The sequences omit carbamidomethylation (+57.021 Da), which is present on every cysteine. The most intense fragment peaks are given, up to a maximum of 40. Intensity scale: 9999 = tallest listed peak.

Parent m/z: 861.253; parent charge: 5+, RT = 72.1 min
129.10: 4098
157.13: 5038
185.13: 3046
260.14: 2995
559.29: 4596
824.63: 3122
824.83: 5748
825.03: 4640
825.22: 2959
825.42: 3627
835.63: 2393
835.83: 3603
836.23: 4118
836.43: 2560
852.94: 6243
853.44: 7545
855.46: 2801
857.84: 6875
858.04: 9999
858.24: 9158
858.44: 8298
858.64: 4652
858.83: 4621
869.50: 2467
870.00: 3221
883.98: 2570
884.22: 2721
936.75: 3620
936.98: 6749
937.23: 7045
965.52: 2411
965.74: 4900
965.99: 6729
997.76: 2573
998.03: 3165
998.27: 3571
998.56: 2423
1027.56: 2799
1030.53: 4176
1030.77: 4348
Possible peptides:
  AIMKDPDDHTVCHLLFANQTEKDILLRPELEELRNK	tentative, 60%
Measured neutral mass: 4301.229 Da
Fragment matches:
129.10: 4098 "y1-H2O"
157.13: 5038 "a2"
185.13: 3046 "b2"
260.14: 2995 "?"
559.29: 4596 "b5"
824.63: 3122 "?"
824.83: 5748 "?"
825.03: 4640 "?"
825.22: 2959 "?"
825.42: 3627 "?"
835.63: 2393 "?"
835.83: 3603 "?"
836.23: 4118 "?"
836.43: 2560 "?"
852.94: 6243 "?"
853.44: 7545 "?"
855.46: 2801 "?"
857.84: 6875 "p-NH3^5"
858.04: 9999 "p-NH3^5 iso1"
858.24: 9158 "p-NH3^5 iso2"
858.44: 8298 "p-NH3^5 iso3"
858.64: 4652 "?"
858.83: 4621 "?"
869.50: 2467 "y14^2"
870.00: 3221 "y14^2 iso1"
883.98: 2570 "?"
884.22: 2721 "?"
936.75: 3620 "?"
936.98: 6749 "?"
937.23: 7045 "?"
965.52: 2411 "?"
965.74: 4900 "?"
965.99: 6729 "?"
997.76: 2573 "?"
998.03: 3165 "?"
998.27: 3571 "?"
998.56: 2423 "?"
1027.56: 2799 "?"
1030.53: 4176 "?"
1030.77: 4348 "?"

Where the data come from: Species of origin: Homo sapiens. Proteolytic enzyme: trypsin. Frag. method: HCD.